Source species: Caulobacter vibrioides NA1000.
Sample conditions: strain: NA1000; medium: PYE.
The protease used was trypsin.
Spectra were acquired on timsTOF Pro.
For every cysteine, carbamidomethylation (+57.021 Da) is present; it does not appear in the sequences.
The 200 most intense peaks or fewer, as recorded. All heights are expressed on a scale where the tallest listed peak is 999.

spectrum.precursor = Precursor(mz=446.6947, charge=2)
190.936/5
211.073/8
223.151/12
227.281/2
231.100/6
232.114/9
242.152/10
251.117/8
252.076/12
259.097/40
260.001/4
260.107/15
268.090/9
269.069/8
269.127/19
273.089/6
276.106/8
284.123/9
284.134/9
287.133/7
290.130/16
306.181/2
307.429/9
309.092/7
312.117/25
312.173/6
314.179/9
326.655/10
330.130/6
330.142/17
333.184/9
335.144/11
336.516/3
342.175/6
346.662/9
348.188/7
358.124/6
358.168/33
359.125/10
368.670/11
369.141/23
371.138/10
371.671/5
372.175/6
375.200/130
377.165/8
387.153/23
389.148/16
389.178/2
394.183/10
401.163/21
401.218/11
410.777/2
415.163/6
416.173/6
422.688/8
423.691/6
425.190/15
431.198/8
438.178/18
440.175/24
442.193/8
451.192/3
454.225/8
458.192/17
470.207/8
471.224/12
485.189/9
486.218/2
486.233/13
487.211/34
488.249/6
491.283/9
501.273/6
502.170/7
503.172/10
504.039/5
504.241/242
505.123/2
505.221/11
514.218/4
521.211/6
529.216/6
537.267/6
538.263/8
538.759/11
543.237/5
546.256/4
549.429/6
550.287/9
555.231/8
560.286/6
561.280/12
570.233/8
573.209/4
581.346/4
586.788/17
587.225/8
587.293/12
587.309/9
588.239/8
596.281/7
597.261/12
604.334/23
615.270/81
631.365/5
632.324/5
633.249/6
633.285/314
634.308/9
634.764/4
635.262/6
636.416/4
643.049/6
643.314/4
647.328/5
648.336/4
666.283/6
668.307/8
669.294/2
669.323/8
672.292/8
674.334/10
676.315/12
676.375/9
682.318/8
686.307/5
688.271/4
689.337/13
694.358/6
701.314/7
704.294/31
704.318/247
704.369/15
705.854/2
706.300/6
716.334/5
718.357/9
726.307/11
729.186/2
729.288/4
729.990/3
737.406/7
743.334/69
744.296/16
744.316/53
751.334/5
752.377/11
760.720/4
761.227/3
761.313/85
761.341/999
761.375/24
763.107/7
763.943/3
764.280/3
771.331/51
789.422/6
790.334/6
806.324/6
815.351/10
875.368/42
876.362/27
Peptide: MGAEEAER (0.99)
Calculated mass: 891.3756 Da
Mass error: -0.9 ppm
Explained intensity: 64%
Backbone bonds with an ion: 5 of 7
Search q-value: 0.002
Protein match: enoyl-CoA hydratase (CCNA_00006, A0A0H3C490)
Position in protein: 170-177
Protein's organism: Caulobacter vibrioides
Neutral mass: 891.375 Da
Stretches of unproven order: A6-R8
Matched peaks: 232.11 a3, 260.11 b3, 287.13 y2-NH3, 312.12 internal AEE-H2O, 330.13 internal AEE, 358.17 y3-NH3, 371.14 b4-H2O, 375.20 y3, 387.15 internal GAEE, 389.15 b4, 401.16 internal AEEA, 438.18 precursor-NH3++, 486.23 y4-H2O, 487.21 y4-NH3, 504.24 y4, 615.27 y5-H2O, 633.29 y5, 686.31 y6-H2O, 704.32 y6, 743.33 y7-H2O, 744.32 y7-NH3, 761.34 y7